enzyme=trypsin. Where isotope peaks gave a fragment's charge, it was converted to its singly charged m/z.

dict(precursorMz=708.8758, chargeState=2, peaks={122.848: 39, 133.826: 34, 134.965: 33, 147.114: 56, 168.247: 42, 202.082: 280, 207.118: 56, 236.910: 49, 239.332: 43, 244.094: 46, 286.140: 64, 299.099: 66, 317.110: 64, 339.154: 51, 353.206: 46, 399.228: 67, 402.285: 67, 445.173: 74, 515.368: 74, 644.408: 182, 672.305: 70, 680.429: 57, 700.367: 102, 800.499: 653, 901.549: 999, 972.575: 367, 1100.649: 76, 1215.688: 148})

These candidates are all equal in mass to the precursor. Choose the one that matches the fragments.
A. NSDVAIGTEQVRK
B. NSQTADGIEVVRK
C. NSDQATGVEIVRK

C, namely NSDQATGVEIVRK.

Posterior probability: 99%
Interpreted peaks: 147.11 is y1; 202.08 is b2; 244.09 is int(DQ); 286.14 is int(GVE); 299.10 is b3-H2O; 317.11 is b3; 399.23 is int(GVEI); 402.29 is y3; 445.17 is b4; 515.37 is y4; 644.41 is y5; 700.37 is precursor-NH3++; 800.50 is y7; 901.55 is y8; 972.58 is y9; 1100.65 is y10; 1215.69 is y11